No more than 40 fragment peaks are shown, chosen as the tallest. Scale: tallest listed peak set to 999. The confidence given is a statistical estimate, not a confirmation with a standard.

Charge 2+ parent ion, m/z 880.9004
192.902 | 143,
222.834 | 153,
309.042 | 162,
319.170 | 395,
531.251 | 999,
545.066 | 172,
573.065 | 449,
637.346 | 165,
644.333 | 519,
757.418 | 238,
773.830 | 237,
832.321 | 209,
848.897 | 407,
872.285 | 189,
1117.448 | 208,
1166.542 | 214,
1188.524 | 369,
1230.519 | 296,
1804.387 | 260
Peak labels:
319.170 → y3 +GSR
531.251 → y5 +PD
644.333 → y6 +L
757.418 → y7 +I
773.830 → y13^2
1117.448 → b9
1166.542 → b10-CH4SO
848.897 → p-CH4SO^2
Peptide: TLC[+57.0215]M[+15.9949]ESEHILPDGSR [90%]
Theoretical neutral mass: 1759.7869 Da
Mass error: -0.4 ppm
Matched intensity: 56%
Cleavages seen: 5 of 14
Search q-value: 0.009
Protein: Sucrase-isomaltase, intestinal (Mgam, A0A571BF69)
Neutral mass: 1759.786 Da
Residues the ladder does not order: T1-L2, C3-H8, P11-D12, G13-R15

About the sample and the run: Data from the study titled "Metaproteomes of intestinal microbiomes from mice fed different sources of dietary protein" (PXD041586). Digestion: trypsin. Peptides were fragmented with HCD and the spectra were recorded on Q Exactive HF.